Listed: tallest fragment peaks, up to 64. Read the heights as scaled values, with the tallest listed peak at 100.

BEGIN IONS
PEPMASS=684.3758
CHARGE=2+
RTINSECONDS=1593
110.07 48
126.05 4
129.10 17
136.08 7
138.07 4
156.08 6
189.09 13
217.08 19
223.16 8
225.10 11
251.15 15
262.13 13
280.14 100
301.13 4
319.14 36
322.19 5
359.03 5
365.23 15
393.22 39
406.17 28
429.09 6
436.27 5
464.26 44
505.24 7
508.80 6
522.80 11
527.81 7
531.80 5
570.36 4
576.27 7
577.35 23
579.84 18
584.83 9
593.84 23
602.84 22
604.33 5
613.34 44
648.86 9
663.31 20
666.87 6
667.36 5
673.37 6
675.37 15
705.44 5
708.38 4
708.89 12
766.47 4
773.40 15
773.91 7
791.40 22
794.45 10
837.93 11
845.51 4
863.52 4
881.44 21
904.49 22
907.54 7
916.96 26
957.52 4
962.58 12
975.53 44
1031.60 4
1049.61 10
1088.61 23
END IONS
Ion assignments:
y2: 319.14
y3: 406.17
y4: 505.24
y5: 576.27
y6: 663.31
y7: 791.40
y8: 904.49
y9: 975.53
y10: 1088.61
y11++: 613.34
y12++: 648.86
b3: 280.14
b4: 393.22
b5: 464.26
b6: 577.35
b7: 705.44
b9: 863.52
b10: 962.58
b11: 1049.61
b12++: 593.84
y2-H2O: 301.13
y9-H2O: 957.52
y11-H2O++: 604.33
b3-H2O: 262.13
b9-H2O: 845.51
b11-H2O: 1031.60
b12-H2O++: 584.83
a4: 365.23
a5: 436.27
precursor-H2O++: 675.37
int(HL-CO): 223.16
int(SH): 225.10
int(HL): 251.15
int(AHL): 322.19
imm H: 110.07
imm Y: 136.08
Ranked matches:
  AAHLALKSAVSHY - almost certain, 99%
PTMs: none
Formula: C62H98N18O17
Monoisotopic mass: 1366.7357 Da
Explained intensity: 71%
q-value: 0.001
Source protein: RNA-binding protein 14-like (LOC103514029, A0A3Q0J847)
Order not shown by the fragments: none

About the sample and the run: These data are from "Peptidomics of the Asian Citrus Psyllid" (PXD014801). The sample comes from Diaphorina citri. Enzyme: none (no digestion step). For these measurements the instrument was Orbitrap Fusion Lumos.